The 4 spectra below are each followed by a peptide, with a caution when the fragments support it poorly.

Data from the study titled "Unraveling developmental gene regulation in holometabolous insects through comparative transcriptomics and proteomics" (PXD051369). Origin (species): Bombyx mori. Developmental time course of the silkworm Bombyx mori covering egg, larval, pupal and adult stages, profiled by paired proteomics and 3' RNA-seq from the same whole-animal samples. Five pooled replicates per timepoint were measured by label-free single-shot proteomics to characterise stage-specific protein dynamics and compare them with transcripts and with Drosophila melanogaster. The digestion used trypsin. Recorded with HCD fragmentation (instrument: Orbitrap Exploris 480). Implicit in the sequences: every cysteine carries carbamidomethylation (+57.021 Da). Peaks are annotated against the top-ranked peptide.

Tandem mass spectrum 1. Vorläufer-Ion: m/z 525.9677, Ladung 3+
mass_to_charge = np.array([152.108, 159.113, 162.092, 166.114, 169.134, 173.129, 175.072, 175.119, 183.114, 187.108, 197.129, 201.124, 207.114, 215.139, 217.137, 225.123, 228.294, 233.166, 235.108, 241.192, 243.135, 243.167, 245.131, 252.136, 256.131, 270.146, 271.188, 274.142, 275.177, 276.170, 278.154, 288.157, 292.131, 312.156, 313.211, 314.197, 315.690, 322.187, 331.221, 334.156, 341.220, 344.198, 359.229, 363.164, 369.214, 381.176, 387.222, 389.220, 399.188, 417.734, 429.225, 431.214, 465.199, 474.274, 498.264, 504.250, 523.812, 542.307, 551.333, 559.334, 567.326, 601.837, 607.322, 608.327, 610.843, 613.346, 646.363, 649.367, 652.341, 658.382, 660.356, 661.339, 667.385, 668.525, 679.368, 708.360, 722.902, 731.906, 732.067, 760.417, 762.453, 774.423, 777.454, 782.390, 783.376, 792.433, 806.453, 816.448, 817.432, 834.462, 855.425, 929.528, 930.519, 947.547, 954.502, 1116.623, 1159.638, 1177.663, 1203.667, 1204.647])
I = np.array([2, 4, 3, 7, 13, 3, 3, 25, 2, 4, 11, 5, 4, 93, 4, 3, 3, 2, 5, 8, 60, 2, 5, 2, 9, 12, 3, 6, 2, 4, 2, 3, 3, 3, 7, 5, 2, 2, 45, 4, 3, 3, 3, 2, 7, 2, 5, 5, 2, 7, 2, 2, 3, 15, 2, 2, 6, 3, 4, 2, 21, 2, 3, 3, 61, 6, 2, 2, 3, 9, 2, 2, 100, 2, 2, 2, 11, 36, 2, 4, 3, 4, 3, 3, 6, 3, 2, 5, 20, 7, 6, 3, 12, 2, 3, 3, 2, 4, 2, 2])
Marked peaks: 175.119 [y_1 +R], 331.221 [y_2 +R], 166.114 [y_2^2+], 559.334 [y_4 +LD], 315.690 [y_5^2+ +A], 389.220 [y_6^2+ +F], 834.462 [y_7 +G], 417.734 [y_7^2+], 947.547 [y_8 +L], 474.274 [y_8^2+], 523.812 [y_9^2+ +V], 567.326 [y_10^2+ +S], 610.843 [y_11^2+ +S], 667.385 [y_12^2+ +L], 731.906 [y_13^2+ +E], 243.135 [b_2 +LE], 313.211 [y_2-H2O], 314.197 [y_2-NH3], 429.225 [y_3-NH3], 542.307 [y_4-NH3], 613.346 [y_5-NH3], 760.417 [y_6-NH3], 816.448 [y_7-H2O], 817.432 [y_7-NH3], 929.528 [y_8-H2O], 930.519 [y_8-NH3], 1116.623 [y_10-NH3], 601.837 [y_11-H2O^2+], 658.382 [y_12-H2O^2+], 722.902 [y_13-H2O^2+], 225.123 [b_2-H2O], 215.139 [a_2], 159.113 [internal-SV-CO], 173.129 [internal-LS-CO], 175.072 [internal-SS], 183.114 [internal-LS-H2O], 187.108 [internal-SV], 201.124 [internal-LS], 256.131 [internal-SSV-H2O], 270.146 [internal-LSS-H2O], 274.142 [internal-SSV], 288.157 [internal-LSS], 387.222 [internal-LSSV]
Plausible peptides:
- LELSSVLGFALDRR 0.99

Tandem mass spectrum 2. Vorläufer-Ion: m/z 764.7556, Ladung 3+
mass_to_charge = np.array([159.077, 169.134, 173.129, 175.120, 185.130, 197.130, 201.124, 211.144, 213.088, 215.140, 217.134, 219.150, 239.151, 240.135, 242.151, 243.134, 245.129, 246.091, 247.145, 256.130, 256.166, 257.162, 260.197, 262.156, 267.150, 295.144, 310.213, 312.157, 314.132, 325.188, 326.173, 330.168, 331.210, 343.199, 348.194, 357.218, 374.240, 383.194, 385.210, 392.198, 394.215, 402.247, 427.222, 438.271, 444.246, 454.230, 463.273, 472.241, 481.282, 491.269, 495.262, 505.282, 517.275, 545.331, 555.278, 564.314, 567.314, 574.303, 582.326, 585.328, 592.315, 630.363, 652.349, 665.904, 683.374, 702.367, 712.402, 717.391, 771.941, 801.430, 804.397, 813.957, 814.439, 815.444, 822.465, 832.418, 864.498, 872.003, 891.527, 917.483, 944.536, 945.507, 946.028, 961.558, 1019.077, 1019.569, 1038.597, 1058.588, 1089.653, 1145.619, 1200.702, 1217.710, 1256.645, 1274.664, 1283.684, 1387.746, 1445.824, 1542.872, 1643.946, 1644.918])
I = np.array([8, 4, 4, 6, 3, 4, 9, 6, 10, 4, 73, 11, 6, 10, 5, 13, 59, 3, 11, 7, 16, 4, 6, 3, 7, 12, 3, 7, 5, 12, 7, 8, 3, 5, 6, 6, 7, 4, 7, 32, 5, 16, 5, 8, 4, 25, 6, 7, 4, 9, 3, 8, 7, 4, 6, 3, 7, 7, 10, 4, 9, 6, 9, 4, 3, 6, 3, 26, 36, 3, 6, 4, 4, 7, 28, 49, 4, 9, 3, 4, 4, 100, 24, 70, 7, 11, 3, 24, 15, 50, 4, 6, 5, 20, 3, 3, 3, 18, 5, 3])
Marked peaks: 260.197 [y_2 +IK], 374.240 [y_3 +N], 505.282 [y_4 +M], 652.349 [y_5 +F], 864.498 [y_7 +VL], 961.558 [y_8 +P], 481.282 [y_8^2+], 1089.653 [y_9 +K], 545.331 [y_9^2+], 1217.710 [y_10 +Q], 665.904 [y_11^2+ +L], 1445.824 [y_12 +D], 1542.872 [y_13 +P], 771.941 [y_13^2+], 822.465 [y_14^2+ +T], 872.003 [y_15^2+ +V], 1019.077 [y_17^2+ +FF], 159.077 [b_2 +SA], 256.130 [b_3 +P], 357.218 [y_3-NH3], 944.536 [y_8-NH3], 813.957 [y_14-NH3^2+], 1058.588 [y_18-H2O^2+], 310.213 [internal-PVL], 326.173 [internal-PDL], 348.194 [internal-FVT], 392.198 [internal-PFF], 394.215 [internal-FFV], 427.222 [internal-TPDL], 454.230 [internal-PDLQ], 491.269 [internal-PFFV], 495.262 [internal-FFVT], 582.326 [internal-PDLQK], 592.315 [internal-PFFVT], 702.367 [internal-PVLFMN]
Plausible peptides:
- SAPFFVTPDLQKPVLFMNIK 0.99

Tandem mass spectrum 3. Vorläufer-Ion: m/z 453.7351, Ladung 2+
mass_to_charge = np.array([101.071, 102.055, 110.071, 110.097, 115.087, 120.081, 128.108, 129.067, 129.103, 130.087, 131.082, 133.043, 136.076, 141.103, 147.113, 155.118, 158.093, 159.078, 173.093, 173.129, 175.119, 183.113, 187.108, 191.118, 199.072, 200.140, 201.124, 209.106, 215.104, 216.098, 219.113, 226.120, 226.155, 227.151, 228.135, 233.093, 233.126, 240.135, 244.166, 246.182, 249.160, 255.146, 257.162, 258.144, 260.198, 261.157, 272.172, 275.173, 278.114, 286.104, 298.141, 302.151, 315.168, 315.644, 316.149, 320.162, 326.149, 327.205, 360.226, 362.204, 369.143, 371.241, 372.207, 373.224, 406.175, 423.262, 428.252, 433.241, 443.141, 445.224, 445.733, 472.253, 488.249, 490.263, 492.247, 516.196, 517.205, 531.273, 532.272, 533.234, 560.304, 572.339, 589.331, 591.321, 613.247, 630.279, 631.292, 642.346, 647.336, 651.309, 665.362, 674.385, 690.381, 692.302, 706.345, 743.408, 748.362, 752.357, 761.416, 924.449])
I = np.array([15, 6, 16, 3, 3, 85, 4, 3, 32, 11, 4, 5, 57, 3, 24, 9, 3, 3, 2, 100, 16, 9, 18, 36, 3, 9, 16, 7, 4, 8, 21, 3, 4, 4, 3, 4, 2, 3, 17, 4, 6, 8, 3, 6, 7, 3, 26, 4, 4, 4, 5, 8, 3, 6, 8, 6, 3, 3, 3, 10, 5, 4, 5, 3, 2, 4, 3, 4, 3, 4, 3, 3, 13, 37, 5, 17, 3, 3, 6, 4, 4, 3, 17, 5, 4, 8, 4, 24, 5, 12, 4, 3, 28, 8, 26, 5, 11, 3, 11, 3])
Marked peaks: 147.113 [y_1 +K], 244.166 [y_2 +P], 492.247 [y_4 +TM(+15.99)], 591.321 [y_5 +V], 706.345 [y_6 +D], 201.124 [b_2 +TV], 316.149 [b_3 +D], 129.103 [y_1-H2O], 130.087 [y_1-NH3], 226.155 [y_2-H2O], 327.205 [y_3-CH4SO], 428.252 [y_4-CH4SO], 642.346 [y_6-CH4SO], 183.113 [b_2-H2O], 298.141 [b_3-H2O], 173.129 [a_2], 445.224 [p-NH3^2+]
Plausible peptides:
- TVDVTM(+15.99)PK 0.99

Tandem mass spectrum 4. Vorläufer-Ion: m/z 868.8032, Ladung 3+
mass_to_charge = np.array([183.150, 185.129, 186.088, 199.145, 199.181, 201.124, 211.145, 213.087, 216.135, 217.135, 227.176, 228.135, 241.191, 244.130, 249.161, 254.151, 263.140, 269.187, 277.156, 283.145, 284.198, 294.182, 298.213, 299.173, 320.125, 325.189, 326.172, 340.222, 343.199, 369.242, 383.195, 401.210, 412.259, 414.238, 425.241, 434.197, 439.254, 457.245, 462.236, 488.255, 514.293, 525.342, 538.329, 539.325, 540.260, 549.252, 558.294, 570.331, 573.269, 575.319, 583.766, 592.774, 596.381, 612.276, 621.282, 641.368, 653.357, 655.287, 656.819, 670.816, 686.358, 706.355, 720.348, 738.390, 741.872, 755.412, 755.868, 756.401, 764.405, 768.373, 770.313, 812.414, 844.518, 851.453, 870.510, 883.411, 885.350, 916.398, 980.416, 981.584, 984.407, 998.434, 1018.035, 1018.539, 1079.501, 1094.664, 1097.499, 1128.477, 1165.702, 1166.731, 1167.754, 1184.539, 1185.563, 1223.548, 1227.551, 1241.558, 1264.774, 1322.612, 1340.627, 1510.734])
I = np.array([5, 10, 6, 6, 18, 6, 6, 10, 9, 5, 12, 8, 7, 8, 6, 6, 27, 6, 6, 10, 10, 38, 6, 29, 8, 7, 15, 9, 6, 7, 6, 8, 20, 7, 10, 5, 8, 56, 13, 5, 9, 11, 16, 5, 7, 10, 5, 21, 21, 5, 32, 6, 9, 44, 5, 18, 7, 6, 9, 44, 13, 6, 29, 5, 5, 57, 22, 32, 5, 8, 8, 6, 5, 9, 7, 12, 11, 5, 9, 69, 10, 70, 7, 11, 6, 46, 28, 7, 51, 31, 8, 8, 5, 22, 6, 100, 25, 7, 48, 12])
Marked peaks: 294.182 [y_2 +FK], 457.245 [y_3 +Y], 570.331 [y_4 +L], 641.368 [y_5 +A], 755.412 [y_6 +N], 981.584 [y_8 +IL], 1094.664 [y_9 +I], 1165.702 [y_10 +A], 1264.774 [y_11 +V], 211.145 [b_2 +IP], 326.172 [b_3 +D], 439.254 [b_4 +L], 538.329 [b_5 +V], 653.357 [b_6 +D], 768.373 [b_7 +D], 883.411 [b_8 +D], 998.434 [b_9 +D], 1097.499 [b_10 +V], 1184.539 [b_11 +S], 1241.558 [b_12 +G], 1340.627 [b_13 +V], 1510.734 [b_15 +VA], 277.156 [y_2-NH3], 738.390 [y_6-NH3], 539.325 [y_9-NH3^2+], 980.416 [b_9-H2O], 1079.501 [b_10-H2O], 1223.548 [b_12-H2O], 1322.612 [b_13-H2O], 183.150 [a_2], 185.129 [internal-AI], 186.088 [internal-NA], 199.145 [internal-VV], 199.181 [internal-II-CO], 213.087 [internal-PD], 227.176 [internal-II], 228.135 [internal-LN], 244.130 [internal-VSG], 284.198 [internal-VAI], 298.213 [internal-AII], 299.173 [internal-LNA], 343.199 [internal-VSGV], 412.259 [internal-ILNA], 425.241 [internal-PDLV], 462.236 [internal-NALY]
Plausible peptides:
- IPDLVDDDDVSGVVAIILNALYFK 0.60
- PIDLVDDDDVSGVVAIILNALYFK 0.40
These differ by one swap of neighbours.